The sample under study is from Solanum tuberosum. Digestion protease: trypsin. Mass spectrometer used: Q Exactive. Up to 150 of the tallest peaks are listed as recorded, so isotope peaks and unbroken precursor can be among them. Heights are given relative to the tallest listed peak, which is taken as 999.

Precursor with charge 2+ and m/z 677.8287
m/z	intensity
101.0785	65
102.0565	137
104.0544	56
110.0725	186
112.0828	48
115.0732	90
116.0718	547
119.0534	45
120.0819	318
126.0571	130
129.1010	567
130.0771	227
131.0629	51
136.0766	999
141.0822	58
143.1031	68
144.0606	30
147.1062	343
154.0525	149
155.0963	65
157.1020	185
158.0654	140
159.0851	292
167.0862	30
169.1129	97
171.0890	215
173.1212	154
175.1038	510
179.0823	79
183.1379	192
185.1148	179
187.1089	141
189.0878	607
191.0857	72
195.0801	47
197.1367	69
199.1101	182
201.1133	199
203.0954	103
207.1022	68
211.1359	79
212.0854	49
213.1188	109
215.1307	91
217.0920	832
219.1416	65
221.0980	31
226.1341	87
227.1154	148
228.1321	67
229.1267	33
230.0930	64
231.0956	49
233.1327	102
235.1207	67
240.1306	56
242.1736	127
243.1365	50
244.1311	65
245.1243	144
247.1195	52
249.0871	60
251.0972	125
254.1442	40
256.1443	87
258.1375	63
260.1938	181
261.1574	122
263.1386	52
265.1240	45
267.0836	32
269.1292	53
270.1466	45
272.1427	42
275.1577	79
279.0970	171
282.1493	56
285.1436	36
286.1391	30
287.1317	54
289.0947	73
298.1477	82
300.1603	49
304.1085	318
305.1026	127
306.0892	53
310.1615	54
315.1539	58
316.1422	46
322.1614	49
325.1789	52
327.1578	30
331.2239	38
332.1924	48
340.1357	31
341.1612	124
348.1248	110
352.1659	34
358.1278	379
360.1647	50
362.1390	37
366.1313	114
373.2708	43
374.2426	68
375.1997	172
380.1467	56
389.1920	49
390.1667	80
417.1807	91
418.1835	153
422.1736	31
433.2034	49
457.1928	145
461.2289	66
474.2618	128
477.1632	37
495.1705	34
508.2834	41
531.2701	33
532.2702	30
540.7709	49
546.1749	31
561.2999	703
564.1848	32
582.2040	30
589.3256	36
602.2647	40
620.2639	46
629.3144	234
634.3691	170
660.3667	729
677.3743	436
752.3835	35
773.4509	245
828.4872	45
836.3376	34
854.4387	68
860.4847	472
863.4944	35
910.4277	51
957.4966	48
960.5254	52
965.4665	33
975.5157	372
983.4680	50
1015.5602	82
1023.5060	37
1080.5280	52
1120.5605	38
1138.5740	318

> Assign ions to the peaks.
Imm-Y: 136.08
y6: 660.37
y5: 561.30
a2: 189.09
y8: 860.48
y9: 975.52
y10: 1138.57
y7: 773.45
y3: 375.20
Imm-E: 102.06
y4: 474.26
internal YDS: 366.13
b3: 380.15
y2-NH3: 287.13
y9-H2O: 957.50
y10-H2O: 1120.56
b4-H2O: 477.16
b3-H2O: 362.14
b4: 495.17
b5: 582.20

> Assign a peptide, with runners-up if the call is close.
SEYDSLVSVAER, 0.99

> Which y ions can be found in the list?
y3, y4, y5, y6, y7, y8, y9 and y10.